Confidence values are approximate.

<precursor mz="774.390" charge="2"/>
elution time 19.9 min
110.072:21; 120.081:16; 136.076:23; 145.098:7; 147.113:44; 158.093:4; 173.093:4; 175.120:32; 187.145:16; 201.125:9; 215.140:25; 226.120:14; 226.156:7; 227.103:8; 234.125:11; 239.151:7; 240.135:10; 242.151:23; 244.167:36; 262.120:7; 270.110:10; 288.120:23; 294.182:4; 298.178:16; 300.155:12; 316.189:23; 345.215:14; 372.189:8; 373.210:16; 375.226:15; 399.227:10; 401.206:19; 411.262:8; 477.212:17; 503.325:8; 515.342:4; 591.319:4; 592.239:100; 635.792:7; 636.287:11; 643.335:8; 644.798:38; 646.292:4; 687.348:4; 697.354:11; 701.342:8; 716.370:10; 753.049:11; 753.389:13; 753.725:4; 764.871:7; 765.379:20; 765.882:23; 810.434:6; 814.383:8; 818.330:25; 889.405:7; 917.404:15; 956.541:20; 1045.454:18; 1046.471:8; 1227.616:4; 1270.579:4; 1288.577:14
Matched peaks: immonium Y 136.08 | y1 147.11 | internal PE 227.10 | internal QKD 372.19 | y3 375.23 | b3 477.21 | y4 503.33 | b4 592.24 | b10-18(2+) 635.79 | b10-17(2+) 636.29 | b10(2+) 644.80 | internal PEVQKD 697.35 | b11(2+) 701.34 | precursor-18(2+) 765.38 | precursor-17(2+) 765.88 | b6 818.33 | a7 889.41 | b7 917.40 | y8 956.54 | b8 1045.45 | b10-18 1270.58 | b10 1288.58
Sequence: [+42.0106]-RYDDPEVQKDIK [70%]
Observed mass: 1546.765 Da

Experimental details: Species of origin: Homo sapiens. Experimental condition: strain: HEK293T; material: mitochondrial lysate pull-down; treatment: bait: TRAP1 wild type. Protein digestion was performed with trypsin. Acquired on Q Exactive with HCD.